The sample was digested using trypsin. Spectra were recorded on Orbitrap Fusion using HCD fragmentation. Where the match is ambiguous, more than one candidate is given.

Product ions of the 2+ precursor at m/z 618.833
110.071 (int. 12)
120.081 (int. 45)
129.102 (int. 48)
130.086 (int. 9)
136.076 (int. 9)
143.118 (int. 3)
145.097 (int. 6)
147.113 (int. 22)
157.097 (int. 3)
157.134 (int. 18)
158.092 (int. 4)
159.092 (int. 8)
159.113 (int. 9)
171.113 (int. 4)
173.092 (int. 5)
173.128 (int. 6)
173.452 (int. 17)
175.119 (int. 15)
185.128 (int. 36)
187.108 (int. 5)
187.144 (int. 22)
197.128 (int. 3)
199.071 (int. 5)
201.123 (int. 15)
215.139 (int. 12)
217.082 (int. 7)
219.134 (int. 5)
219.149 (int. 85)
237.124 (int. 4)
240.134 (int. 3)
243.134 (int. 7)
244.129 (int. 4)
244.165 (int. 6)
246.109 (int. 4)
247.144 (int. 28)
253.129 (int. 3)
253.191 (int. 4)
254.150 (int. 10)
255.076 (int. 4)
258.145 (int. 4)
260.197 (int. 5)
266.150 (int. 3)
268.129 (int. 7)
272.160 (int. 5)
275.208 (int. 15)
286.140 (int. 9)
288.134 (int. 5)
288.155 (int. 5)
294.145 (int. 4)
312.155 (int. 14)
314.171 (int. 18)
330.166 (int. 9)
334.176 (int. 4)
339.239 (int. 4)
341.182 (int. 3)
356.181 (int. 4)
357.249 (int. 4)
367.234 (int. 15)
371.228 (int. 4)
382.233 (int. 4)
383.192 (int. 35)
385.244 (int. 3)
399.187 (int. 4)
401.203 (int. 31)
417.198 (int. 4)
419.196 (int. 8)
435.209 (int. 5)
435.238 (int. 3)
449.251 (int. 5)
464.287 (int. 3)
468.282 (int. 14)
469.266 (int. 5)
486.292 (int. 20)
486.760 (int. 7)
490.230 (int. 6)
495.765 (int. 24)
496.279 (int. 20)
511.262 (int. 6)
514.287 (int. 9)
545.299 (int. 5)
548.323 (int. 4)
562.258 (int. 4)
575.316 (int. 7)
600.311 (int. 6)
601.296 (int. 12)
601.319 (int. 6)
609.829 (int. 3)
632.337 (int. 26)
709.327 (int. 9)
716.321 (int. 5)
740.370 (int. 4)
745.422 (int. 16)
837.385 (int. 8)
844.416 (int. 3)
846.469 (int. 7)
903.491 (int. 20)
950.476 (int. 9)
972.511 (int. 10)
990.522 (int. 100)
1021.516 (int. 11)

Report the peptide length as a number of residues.
It contains 12 residues.

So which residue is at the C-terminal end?
Lysine [K].

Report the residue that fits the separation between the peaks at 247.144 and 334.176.
For a gap of 87.032, the match is serine (S), with residue mass 87.032.

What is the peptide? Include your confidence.
  FVSGTLGGQDKK: secure

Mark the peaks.
120.081 Imm-F
129.102 y1-H2O
130.086 y1-NH3
147.113 y1
219.149 a2
244.129 int. VSG
246.109 int. SGT
247.144 b2
254.150 int. GTL-H2O
272.160 int. GTL
275.208 y2
334.176 b3
486.760 y10-H2O^2
495.765 y10^2
545.299 y11^2
575.316 y5
609.829 precursor-H2O^2
632.337 y6
745.422 y7
846.469 y8
903.491 y9
972.511 y10-H2O
990.522 y10

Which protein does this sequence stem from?
Superoxide reductase (SMUL_1334, A0AA86DZA5, Sulfurospirillum multivorans), residues 78 to 89.